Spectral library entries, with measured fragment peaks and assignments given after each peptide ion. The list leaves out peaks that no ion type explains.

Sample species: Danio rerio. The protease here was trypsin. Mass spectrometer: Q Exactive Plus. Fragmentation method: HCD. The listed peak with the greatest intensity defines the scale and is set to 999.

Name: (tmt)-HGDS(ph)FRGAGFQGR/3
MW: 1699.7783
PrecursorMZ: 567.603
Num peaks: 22
101.071 26 imm. Q
110.071 79 imm. H
112.087 50 imm. R-NH3
120.080 42 imm. F
158.092 47 y1-NH3
175.118 127 y1
230.169 123 whole tag
367.227 38 b1
456.236 35 b6-H3PO4 2+
498.260 91 y9 2+
532.771 59 y10-H3PO4 2+
534.939 999 precursor-H3PO4 3+
539.275 45 b3
548.775 20 b9-H3PO4 2+
549.276 21 b9-H3PO4 2+ 13C
564.286 47 y5
608.297 57 b4-H3PO4
618.794 42 y12-H3PO4 2+
622.308 25 b10-H3PO4 2+
635.324 23 y6
686.339 22 b11-H3PO4 2+
692.343 100 y7
Estimated probability: 0.99

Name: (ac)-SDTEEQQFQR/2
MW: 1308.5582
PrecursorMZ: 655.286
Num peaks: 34
101.071 69 imm. Q
102.055 129 a1
112.087 87 imm. R-NH3
120.080 73 imm. F
158.091 83 y1-NH3
175.118 806 y1
203.102 105 TE-CO internal
213.086 171 TE-H2O internal
217.081 102 a2
227.065 458 b2-H2O
231.096 180 TE internal
241.080 147 EE-H2O internal
245.075 74 b2
259.091 102 EE internal
286.149 129 y2-NH3
303.176 360 y2
318.128 116 a3
328.112 797 b3-H2O
346.122 226 b3
433.218 93 y3-NH3
450.243 490 y3
457.154 347 b4-H2O
475.165 92 b4
561.273 99 y4-NH3
578.301 491 y4
689.331 194 y5-NH3
706.358 673 y5
817.388 126 y6-H2O
818.377 152 y6-NH3
835.400 999 y6
946.434 141 y7-H2O
947.420 96 y7-NH3
964.442 527 y7
1065.491 83 y8
Estimated probability: 0.99